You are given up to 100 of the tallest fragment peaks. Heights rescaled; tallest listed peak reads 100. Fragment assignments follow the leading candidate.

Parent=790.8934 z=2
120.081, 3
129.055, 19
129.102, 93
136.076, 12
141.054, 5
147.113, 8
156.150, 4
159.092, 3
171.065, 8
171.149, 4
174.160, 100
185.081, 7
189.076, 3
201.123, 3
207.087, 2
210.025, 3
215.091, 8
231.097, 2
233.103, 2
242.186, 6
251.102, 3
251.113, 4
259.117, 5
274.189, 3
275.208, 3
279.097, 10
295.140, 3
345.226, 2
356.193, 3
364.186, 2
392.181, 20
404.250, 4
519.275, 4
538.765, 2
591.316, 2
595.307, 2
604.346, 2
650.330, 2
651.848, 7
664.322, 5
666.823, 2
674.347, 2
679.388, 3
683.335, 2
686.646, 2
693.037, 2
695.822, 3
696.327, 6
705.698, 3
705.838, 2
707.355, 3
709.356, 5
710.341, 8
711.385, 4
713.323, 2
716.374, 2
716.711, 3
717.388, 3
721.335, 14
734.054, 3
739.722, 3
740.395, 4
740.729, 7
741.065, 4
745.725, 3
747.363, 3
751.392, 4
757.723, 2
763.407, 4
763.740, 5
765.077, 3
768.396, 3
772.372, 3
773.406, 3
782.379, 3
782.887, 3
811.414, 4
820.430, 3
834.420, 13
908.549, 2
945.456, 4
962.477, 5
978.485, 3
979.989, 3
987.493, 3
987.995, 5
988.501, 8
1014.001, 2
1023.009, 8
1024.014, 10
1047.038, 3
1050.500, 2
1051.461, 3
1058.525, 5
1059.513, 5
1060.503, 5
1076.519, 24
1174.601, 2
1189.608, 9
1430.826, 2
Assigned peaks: y1 = 147.11, y2 = 275.21, y3 = 404.25, y4 = 519.28, y6 = 721.34, y7 = 834.42, y8 = 962.48, y9 = 1076.52, y9 2+ = 538.77, y10 = 1189.61, y10 2+ = 595.31, y11 2+ = 651.85, y12 2+ = 709.36, b2 = 279.10, b3 = 392.18, b6 = 747.36, y1-H2O = 129.10, y8-NH3 = 945.46, a2 = 251.10, a3 = 364.19, precursor-NH3 2+ = 782.38, internal LNQ = 356.19, imm Y = 136.08, precursor-NH3 2+ isotope = 782.89
Sequences that fit:
  YDILNQISDDEKK - confident, 99%
Calculated mass: 1579.7730 Da; Precursor error: -0.5 ppm; Cleavages seen: 11 of 12; Protein match: Malate dehydrogenase, cytoplasmic (MDH1, P83778); Residues: 303-315; Protein's organism: Candida albicans; Stretches of unproven order: S8-D9

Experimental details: Organism: Candida albicans. Proteomic identification of proteins carried by extracellular vesicles isolated from 48-h biofilms of Candida albicans, used to study the vesicles' roles in caspofungin tolerance, biofilm detachment and proteolytic activity. The deposited run covers vesicles from strain SC5314. Recorded for this sample: strain: SC5314; material: biofilm-derived extracellular vesicles; medium: RPMI 1640 with HEPES; time: 48 h biofilm growth. Proteolysis: trypsin. These spectra were measured on Q Exactive HF.